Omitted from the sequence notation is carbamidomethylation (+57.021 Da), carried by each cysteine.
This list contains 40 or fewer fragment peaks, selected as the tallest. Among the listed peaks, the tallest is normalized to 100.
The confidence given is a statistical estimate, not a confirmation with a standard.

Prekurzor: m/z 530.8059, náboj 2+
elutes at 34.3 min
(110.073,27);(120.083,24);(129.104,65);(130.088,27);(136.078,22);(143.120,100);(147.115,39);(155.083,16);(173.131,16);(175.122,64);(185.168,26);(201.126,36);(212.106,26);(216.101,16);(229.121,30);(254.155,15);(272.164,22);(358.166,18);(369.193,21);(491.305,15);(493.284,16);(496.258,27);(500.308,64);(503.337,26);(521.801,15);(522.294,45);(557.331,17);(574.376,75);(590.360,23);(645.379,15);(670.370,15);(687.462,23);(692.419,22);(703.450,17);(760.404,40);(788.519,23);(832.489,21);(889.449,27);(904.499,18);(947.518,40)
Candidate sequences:
1) RPDAVTFVR	0.98
Modified residues: none; Elemental formula: C47H77N15O13; Calculated mass: 1059.5825 Da; Precursor mass error: +13.9 ppm; Share of listed intensity explained: 20%; Bond coverage: 3 of 8; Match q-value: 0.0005; Residues the ladder does not order: P2-D3, A4-V8
Marked peaks:
y1	175.12
precursor-17^2	522.29
b4-17^2	212.11
imm F	120.08
y6	692.42
b3	369.19
y8	904.50
precursor-18^2	521.80

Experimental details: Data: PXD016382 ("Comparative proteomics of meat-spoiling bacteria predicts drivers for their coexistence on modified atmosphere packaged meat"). Recorded for this sample: material: bacterial cells; medium: meat simulation medium; time: exponential growth phase. The proteins underwent trypsin digestion. Fragmentation: HCD; instrument: Q Exactive HF-X.